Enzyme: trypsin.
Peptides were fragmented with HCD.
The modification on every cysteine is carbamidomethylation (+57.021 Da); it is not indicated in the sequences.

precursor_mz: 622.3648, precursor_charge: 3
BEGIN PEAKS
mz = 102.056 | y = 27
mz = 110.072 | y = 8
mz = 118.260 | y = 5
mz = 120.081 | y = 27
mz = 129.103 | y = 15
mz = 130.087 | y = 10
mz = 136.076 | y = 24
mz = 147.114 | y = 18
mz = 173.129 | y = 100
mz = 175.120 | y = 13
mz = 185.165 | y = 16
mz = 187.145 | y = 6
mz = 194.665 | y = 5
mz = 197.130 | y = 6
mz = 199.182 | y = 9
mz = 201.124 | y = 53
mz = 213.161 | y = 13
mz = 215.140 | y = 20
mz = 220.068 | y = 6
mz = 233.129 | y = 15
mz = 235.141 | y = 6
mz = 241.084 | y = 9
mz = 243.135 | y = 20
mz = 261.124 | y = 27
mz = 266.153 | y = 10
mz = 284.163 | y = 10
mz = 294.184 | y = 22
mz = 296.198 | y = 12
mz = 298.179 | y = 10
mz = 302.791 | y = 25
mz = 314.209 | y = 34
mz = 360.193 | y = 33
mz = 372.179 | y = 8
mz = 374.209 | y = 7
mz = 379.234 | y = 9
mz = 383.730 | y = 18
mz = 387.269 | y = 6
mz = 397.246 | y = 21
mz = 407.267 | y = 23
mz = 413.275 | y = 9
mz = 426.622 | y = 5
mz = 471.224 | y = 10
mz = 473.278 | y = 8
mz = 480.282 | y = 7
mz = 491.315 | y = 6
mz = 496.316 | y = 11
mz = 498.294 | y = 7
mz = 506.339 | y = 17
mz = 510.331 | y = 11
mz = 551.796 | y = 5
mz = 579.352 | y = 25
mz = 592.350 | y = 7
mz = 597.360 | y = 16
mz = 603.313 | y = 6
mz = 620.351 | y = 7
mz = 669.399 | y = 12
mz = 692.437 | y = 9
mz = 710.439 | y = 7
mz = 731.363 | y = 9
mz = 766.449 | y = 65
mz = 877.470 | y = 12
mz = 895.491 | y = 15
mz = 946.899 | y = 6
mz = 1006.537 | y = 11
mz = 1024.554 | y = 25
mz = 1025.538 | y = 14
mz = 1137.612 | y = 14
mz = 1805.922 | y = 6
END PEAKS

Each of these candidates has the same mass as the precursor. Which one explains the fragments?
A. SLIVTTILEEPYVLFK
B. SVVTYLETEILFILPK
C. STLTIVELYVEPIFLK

Candidate A. Matching the b and y ions to the spectrum gives 13 for A, 1 for B and 2 for C.

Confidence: 99%
Ions assigned:
mz,ion
173.129,a2
766.449,y6
201.124,b2
314.209,b3
360.193,int. PYV
102.056,Imm-E
120.081,Imm-F
261.124,int. PY
1024.554,y8
136.076,Imm-Y
407.267,y3
294.184,y2
215.140,int. TI
243.135,int. LE
147.114,y1
383.730,y6(2+)
506.339,y4
597.360,b6-H2O
185.165,int. IV-CO
895.491,y7
233.129,int. PY-CO
129.103,y1-H2O
1137.612,y9
213.161,int. IV
296.198,b3-H2O
877.470,y7-H2O
669.399,y5
496.316,b5-H2O
1006.537,y8-H2O
130.087,y1-NH3
413.275,b4
372.179,int. LEE
473.278,int. PYVL
710.439,b7-H2O
620.351,int. PYVLF
187.145,int. TI-CO
197.130,int. TI-H2O